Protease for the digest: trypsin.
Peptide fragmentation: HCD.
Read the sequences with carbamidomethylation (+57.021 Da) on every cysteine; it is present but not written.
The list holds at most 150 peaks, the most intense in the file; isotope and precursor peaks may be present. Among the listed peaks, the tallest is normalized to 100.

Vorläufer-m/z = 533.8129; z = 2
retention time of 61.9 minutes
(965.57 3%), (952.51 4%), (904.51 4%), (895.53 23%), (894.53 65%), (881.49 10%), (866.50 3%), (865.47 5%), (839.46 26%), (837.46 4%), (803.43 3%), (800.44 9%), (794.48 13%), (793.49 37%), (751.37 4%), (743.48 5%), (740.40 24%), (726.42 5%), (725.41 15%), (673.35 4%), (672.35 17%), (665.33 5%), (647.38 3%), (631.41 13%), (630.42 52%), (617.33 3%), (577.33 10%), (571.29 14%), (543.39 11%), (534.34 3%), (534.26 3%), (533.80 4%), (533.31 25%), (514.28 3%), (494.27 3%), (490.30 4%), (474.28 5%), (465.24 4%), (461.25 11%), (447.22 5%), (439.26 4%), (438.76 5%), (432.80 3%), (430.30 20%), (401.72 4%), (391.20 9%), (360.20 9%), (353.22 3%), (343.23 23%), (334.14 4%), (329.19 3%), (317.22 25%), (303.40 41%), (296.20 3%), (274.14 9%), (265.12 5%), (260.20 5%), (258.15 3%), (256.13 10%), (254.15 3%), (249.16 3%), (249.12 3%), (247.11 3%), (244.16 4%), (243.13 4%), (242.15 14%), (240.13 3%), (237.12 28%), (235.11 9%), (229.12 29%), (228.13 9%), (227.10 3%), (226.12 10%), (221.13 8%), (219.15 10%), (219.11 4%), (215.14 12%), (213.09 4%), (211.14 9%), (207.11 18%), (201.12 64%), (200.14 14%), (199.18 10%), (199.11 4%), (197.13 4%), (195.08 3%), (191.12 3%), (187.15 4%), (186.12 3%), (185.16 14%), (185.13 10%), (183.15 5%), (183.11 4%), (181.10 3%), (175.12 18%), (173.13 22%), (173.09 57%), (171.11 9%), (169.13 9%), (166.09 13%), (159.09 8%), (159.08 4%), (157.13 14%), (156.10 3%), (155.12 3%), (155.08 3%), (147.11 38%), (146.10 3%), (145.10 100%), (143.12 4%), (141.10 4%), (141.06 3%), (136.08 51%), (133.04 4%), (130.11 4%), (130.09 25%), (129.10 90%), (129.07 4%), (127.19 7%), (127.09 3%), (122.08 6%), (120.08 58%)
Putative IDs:
* TATYSIIGLK: high
Calculated mass: 1065.6070 Da | Mass error: +4.0 ppm | Explained intensity: 41% | Measured neutral mass: 1065.611 Da | Order not fixed by the main ion series: none
Labelled peaks:
129.10	y1-H2O
130.09	y1-NH3
130.11	y1-H2O M+1
136.08	immonium Y
145.10	a2
146.10	a2 M+1
147.11	y1
155.08	b2-H2O
173.09	b2
256.13	b3-H2O
260.20	y2
274.14	b3
317.22	y3
430.30	y4
438.76	y8-H2O++
439.26	y8-H2O++ M+1
474.28	y9-H2O++
543.39	y5
630.42	y6
793.49	y7
894.53	y8
895.53	y8 M+1
965.57	y9